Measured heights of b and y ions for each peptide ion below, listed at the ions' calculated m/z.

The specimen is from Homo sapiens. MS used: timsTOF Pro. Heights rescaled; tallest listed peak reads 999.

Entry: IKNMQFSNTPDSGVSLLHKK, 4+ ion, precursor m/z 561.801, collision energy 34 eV
412.2667 726 y3
590.8379 999 y11²⁺
615.3283 552 b5
638.4348 342 y5
725.4669 552 y6
762.3967 629 b6
824.5353 461 y7
881.5567 356 y8
968.5887 531 y9
1083.6157 342 y10
1281.7162 63 y12

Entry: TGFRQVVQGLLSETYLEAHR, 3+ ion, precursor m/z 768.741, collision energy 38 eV
312.1779 582 y2
345.1901 999 b6²⁺
462.2459 405 b4
487.2643 611 b9²⁺
509.7513 452 y8²⁺
512.2576 470 y4
543.8064 452 b10²⁺
553.2673 159 y9²⁺
590.3045 394 b5
600.3484 823 b11²⁺
609.8093 694 y10²⁺
625.3416 546 y5
643.8644 552 b12²⁺
689.3729 294 b6
788.4050 500 y6
788.4413 329 b7
889.4526 253 y7
916.4999 523 b8
973.5214 652 b9
997.0231 681 b18²⁺
1000.0396 829 y17²⁺
1018.4952 206 y8
1086.6055 335 b10
1105.5272 658 y9
1199.6896 423 b11
1218.6113 529 y10
1388.7168 141 y12

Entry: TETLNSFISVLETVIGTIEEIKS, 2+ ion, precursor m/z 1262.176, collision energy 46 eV
234.1448 625 y2
347.2289 489 y3
445.2293 597 b4
476.2715 726 y4
605.3141 560 y5
646.3043 172 b6
718.3981 783 y6
793.3727 439 b7
819.4458 791 y7
876.4673 870 y8
906.4567 597 b8
989.5513 546 y9
993.4888 223 b9
1088.6198 410 y10
1092.5571 237 b10
1189.6675 560 y11
1205.6412 431 b11
1318.7101 388 y12
1334.6838 223 b12
1431.7941 431 y13
1530.8625 259 y14
1647.8840 999 b15

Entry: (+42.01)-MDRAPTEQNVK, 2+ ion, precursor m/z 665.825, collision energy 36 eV
360.2242 851 y3
445.1864 740 b3
516.2235 509 b4
714.3239 500 b6
718.3730 990 y6
815.4258 638 y7
843.3665 666 b7
971.4251 999 b8
1085.4680 620 b9

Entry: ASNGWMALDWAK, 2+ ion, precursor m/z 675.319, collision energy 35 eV
404.2292 564 y3
519.2562 267 y4
632.3402 396 y5
647.2606 999 b6
703.3774 603 y6
718.2977 346 b7
831.3818 331 b8
834.4178 381 y7
946.4088 440 b9
1020.4971 302 y8
1077.5186 341 y9
1191.5615 198 y10
1278.5936 311 y11